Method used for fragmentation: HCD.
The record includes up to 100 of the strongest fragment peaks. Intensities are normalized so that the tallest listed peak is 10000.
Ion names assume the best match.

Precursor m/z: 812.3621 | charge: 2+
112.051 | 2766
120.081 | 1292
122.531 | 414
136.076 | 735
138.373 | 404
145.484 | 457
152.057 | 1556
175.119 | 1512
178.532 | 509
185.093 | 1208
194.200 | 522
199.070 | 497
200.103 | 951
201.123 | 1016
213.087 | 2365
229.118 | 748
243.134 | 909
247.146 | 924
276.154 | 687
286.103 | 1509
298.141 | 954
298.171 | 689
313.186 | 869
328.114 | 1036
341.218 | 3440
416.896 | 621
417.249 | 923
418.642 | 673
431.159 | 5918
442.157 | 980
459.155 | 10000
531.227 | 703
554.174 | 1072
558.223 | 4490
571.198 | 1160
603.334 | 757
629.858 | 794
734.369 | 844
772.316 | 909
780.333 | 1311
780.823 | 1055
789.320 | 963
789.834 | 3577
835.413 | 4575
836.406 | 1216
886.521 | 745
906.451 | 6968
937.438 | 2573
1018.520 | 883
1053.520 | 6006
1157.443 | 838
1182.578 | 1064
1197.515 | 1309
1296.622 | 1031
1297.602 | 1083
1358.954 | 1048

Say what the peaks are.
120.081: imm F
175.119: y1
185.093: a2
213.087: b2
328.114: b3
417.249: y3
442.157: b4
554.174: b5-17
571.198: b5
603.334: y4
734.369: y5
789.320: b7
835.413: y6
906.451: y7
1053.520: y8
1182.578: y9
1296.622: y10

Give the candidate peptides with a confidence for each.
- DPDNEFATMWIER (0.99)

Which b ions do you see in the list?
b2, b3, b4, b5 and b7.

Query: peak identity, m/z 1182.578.
m/z 1182.578, ion y9, the last 9 residues (EFATMWIER), charge 1+.

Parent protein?
Dedicator of cytokinesis protein 5 (DOCK5, Q9H7D0), residues 1474 to 1486.